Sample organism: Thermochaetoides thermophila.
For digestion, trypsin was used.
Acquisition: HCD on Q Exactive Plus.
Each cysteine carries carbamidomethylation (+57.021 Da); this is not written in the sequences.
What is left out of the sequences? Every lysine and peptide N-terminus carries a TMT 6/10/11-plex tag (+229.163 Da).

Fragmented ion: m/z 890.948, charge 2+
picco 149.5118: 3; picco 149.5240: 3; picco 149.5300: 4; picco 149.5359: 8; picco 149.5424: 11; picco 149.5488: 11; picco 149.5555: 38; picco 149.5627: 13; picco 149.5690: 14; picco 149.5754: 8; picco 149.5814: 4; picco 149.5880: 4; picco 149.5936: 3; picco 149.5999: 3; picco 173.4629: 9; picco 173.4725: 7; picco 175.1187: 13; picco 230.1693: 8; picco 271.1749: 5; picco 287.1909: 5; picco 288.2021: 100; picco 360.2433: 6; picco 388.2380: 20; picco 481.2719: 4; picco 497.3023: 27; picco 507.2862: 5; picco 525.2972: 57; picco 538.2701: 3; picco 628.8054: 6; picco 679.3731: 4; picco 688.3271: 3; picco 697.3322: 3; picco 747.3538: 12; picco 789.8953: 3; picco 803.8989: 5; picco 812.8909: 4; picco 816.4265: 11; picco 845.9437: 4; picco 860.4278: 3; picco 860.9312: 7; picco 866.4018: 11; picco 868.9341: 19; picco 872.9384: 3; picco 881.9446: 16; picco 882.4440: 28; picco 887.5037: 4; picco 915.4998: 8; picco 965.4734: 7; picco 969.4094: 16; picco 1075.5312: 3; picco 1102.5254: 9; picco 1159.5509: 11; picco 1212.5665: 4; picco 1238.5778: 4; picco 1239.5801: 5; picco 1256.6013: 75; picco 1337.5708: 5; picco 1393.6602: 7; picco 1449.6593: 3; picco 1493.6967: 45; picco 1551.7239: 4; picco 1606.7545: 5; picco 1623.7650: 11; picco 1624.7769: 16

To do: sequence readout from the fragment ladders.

At charge 2+, a precursor m/z of 890.948 gives a neutral mass of 1779.881 Da.

From the C-terminus, the y series, with water plus one proton (19.018) as its origin:
y1 175.1187: +156.1009 = R
y2 288.2021: +113.0834 = L/I
y? 866.4018: +578.1997 = a gap (residues unknown)
y? 965.4734: +99.0716 = V
y? 1102.5254: +137.0520 = H
y? 1159.5509: +57.0255 = G
y? 1256.6013: +97.0504 = P
y? 1393.6602: +137.0589 = H
From the end of the y ladder to the whole peptide (MH+): 387.23 = perhaps A + S, or G + T, after taking off the terminal +229.16 (order unknown)

b ions read from the N-terminal end; the starting point is a proton (1.007):
b1 287.1909: +286.1836 = G with the terminal +229.16
b2 388.2380: +101.0471 = T
b3 525.2972: +137.0592 = H
b5 679.3731: +154.0759 = perhaps G + P (order unknown)
b6 816.4265: +137.0534 = H
b7 915.4998: +99.0733 = V
b8 1075.5312: +160.0314 = C(+57.02)
b? 1493.6967: +418.1655 = a gap (residues unknown)
Final b -> MH+ less water: 269.18 = perhaps L/I + R (order unknown)

The steps fix GTHPGHVC<418.1655>LR, where a mass stands for residues that they leave open. I and L are not distinguished.

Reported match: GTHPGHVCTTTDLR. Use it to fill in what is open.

The gap of 418.1655 is TTTD, calculated 418.170.
Total: 1779.889 Da calculated, 1779.881 Da from the precursor.

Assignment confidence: 99%
Fragment ions:
175.1187,y_1
230.1693,intact tag
271.1749,y_2-NH3
287.1909,b_1
288.2021,y_2
360.2433,a_2
388.2380,b_2
497.3023,a_3
507.2862,b_3-H2O
525.2972,b_3
538.2701,b_8(2+)
628.8054,y_11(2+)
679.3731,b_5
688.3271,y_12-H2O(2+)
697.3322,y_12(2+)
747.3538,b_12(2+)
803.8989,b_13(2+)
816.4265,b_6
866.4018,y_7
881.9446,precursor-H2O(2+)
882.4440,precursor-NH3(2+)
887.5037,a_7
915.4998,b_7
965.4734,y_8
1075.5312,b_8
1102.5254,y_9
1159.5509,y_10
1239.5801,y_11-NH3
1256.6013,y_11
1393.6602,y_12
1493.6967,b_12